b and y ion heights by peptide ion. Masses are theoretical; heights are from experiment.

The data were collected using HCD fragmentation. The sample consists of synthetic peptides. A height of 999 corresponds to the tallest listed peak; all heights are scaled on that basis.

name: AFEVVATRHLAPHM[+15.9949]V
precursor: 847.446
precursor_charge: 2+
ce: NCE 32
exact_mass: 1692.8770
mz: [219.113, 265.122, 348.155, 402.181, 447.224, 499.233, 506.272, 546.292, 562.814, 570.270, 598.333, 646.859, 673.872, 683.354, 715.389, 738.393, 788.906, 820.413, 874.478, 1011.537, 1077.562, 1124.621, 1148.599, 1195.658, 1247.668, 1292.711, 1429.770]
abundance: [300, 160, 390, 260, 170, 639, 120, 40, 40, 120, 120, 30, 50, 30, 230, 30, 70, 40, 130, 120, 60, 320, 170, 999, 90, 40, 60]
ion: ["b2", "y2", "b3", "y3", "b4", "y4", "b9++", "b5", "b10++", "y5", "b11++", "b12++", "y12++", "y6", "b13++", "y13++", "b14++", "y7", "b8", "b9", "y9", "b10", "y10", "b11", "y11", "b12", "b13"]

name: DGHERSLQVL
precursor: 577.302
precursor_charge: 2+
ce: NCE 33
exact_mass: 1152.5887
mz: [132.102, 231.170, 298.133, 310.115, 341.649, 398.191, 439.157, 462.220, 491.277, 511.754, 595.258, 682.290, 715.446, 795.374, 844.489, 923.433, 1022.501]
abundance: [90, 100, 10, 80, 50, 140, 20, 999, 40, 100, 20, 30, 30, 180, 60, 260, 30]
ion: ["y1", "y2", "b5++", "b3", "b6++", "b7++", "b4", "b8++", "y8++", "b9++", "b5", "b6", "y6", "b7", "y7", "b8", "b9"]

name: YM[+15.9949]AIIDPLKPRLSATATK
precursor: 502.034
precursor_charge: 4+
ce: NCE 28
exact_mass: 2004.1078
mz: [147.113, 248.160, 311.106, 382.143, 428.266, 466.609, 472.780, 495.227, 504.303, 536.827, 541.998, 565.677, 586.659, 593.369, 608.311, 614.689, 641.896, 691.398, 699.409, 723.338, 755.951, 812.493, 848.012, 879.485, 944.552]
abundance: [83, 31, 208, 114, 999, 62, 198, 104, 166, 208, 177, 958, 10, 239, 31, 250, 624, 21, 270, 73, 479, 83, 31, 21, 21]
ion: ["y1", "y2", "b2", "b3", "y12+++", "y13+++", "y9++", "b4", "y14+++", "y10++", "y15+++", "y16+++", "b16+++", "y11++", "b5", "y17+++", "y12++", "y7", "y13++", "b6", "y14++", "y15++", "y16++", "b16++", "y9"]

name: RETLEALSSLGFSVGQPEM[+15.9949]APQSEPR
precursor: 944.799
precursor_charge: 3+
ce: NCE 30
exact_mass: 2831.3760
mz: [175.119, 272.172, 350.685, 357.182, 387.199, 401.214, 407.227, 450.743, 488.246, 500.283, 550.801, 579.266, 616.305, 629.325, 643.296, 696.362, 700.362, 713.358, 721.341, 784.395, 813.446, 900.479, 923.444, 931.430, 951.484, 987.511, 1060.473, 1100.595, 1157.526, 1285.584, 1304.684, 1342.606, 1391.717, 1441.674, 1490.785, 1528.706, 1547.806, 1675.865]
abundance: [40, 480, 30, 40, 40, 50, 90, 30, 90, 40, 10, 609, 30, 120, 10, 40, 200, 529, 30, 230, 310, 140, 10, 140, 10, 200, 70, 210, 999, 50, 130, 240, 100, 30, 70, 30, 60, 110]
ion: ["y1", "y2", "b6++", "y6++", "b3", "y3", "b7++", "b8++", "y4", "b4", "b10++", "y10++", "y5", "b5", "y11++", "b13++", "b6", "y6", "y13++", "y7", "b7", "b8", "y17++", "y8", "b18++", "b9", "y9", "b10", "y10", "y11", "b12", "y12", "b13", "y13", "b14", "y14", "b15", "b16"]

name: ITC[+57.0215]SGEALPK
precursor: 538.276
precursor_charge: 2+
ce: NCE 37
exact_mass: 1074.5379
mz: [147.113, 215.139, 244.166, 357.250, 428.287, 431.210, 481.734, 557.329, 614.351, 701.383, 719.303, 861.413, 962.461]
abundance: [110, 200, 999, 130, 110, 60, 20, 30, 170, 350, 40, 250, 150]
ion: ["y1", "b2", "y2", "y3", "y4", "y8++", "y9++", "y5", "y6", "y7", "b7", "y8", "y9"]

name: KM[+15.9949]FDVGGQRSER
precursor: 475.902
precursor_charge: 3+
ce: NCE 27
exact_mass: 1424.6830
mz: [175.119, 276.138, 391.194, 395.202, 444.736, 502.249, 538.233, 575.784, 626.293, 649.301]
abundance: [70, 50, 20, 50, 659, 150, 120, 949, 60, 999]
ion: ["y1", "b2", "y3", "y7++", "y8++", "y9++", "b4", "y10++", "b11++", "y11++"]

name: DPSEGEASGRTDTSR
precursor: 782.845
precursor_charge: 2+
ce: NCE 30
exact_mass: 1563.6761
mz: [363.199, 475.736, 568.768, 676.805, 725.332, 1087.465, 1202.492]
abundance: [50, 10, 30, 20, 999, 20, 30]
ion: ["y3", "y9++", "y11++", "y13++", "y14++", "b11", "b12"]

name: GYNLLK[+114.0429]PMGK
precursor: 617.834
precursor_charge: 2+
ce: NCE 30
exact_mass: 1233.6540
mz: [147.113, 204.134, 221.092, 335.135, 335.175, 394.228, 432.228, 448.219, 450.770, 507.792, 516.271, 561.303, 589.324, 674.365, 787.449, 803.441, 900.534, 1014.576, 1031.534]
abundance: [50, 150, 170, 460, 50, 20, 999, 170, 40, 30, 80, 100, 20, 559, 579, 70, 280, 190, 20]
ion: ["y1", "y2", "b2", "b3", "y3", "y6++", "y4", "b4", "y7++", "y8++", "b8++", "b5", "y9++", "y5", "y6", "b6", "y7", "y8", "b8"]

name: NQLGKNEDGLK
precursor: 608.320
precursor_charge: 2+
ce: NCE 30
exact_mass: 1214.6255
mz: [147.113, 243.109, 260.197, 317.218, 356.193, 413.214, 430.727, 432.245, 478.725, 487.269, 551.299, 561.288, 655.352, 675.331, 784.395, 803.426, 860.447, 899.422, 956.443, 973.531, 1069.527, 1101.590]
abundance: [270, 999, 40, 350, 290, 50, 20, 100, 10, 180, 140, 50, 10, 260, 40, 110, 909, 190, 80, 839, 100, 10]
ion: ["y1", "b2", "y2", "y3", "b3", "b4", "y8++", "y4", "b9++", "y9++", "y10++", "y5", "b6", "y6", "b7", "y7", "y8", "b8", "b9", "y9", "b10", "y10"]

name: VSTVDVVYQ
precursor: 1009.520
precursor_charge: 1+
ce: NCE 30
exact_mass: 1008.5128
mz: [147.076, 187.108, 288.155, 310.140, 387.224, 502.251, 601.319, 700.388]
abundance: [130, 140, 100, 390, 150, 999, 609, 90]
ion: ["y1", "b2", "b3", "y2", "b4", "b5", "b6", "b7"]

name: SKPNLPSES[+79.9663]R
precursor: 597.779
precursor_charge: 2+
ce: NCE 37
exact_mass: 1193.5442
mz: [175.119, 216.134, 313.187, 490.216, 558.192, 655.245, 768.329, 979.424]
abundance: [559, 999, 50, 100, 50, 480, 120, 320]
ion: ["y1", "b2", "b3", "y8++", "y4", "y5", "y6", "y8"]

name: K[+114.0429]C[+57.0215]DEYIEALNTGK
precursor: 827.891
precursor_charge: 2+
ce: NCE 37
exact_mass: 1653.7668
mz: [147.113, 204.134, 305.182, 403.176, 419.225, 518.203, 532.309, 603.346, 647.245, 732.389, 810.309, 845.473, 923.393, 1008.536, 1052.435, 1137.579, 1252.606, 1412.636]
abundance: [330, 649, 849, 140, 999, 150, 460, 440, 100, 420, 310, 270, 140, 240, 110, 110, 160, 100]
ion: ["y1", "y2", "y3", "b2", "y4", "b3", "y5", "y6", "b4", "y7", "b5", "y8", "b6", "y9", "b7", "y10", "y11", "y12"]

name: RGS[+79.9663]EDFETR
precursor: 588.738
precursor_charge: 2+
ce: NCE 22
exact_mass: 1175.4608
mz: [175.119, 214.130, 276.167, 381.128, 405.209, 510.171, 552.278, 625.198, 667.305, 772.266, 796.347, 901.309, 963.346]
abundance: [110, 250, 999, 150, 60, 50, 569, 549, 110, 60, 250, 809, 150]
ion: ["y1", "b2", "y2", "b3", "y3", "b4", "y4", "b5", "y5", "b6", "y6", "b7", "y7"]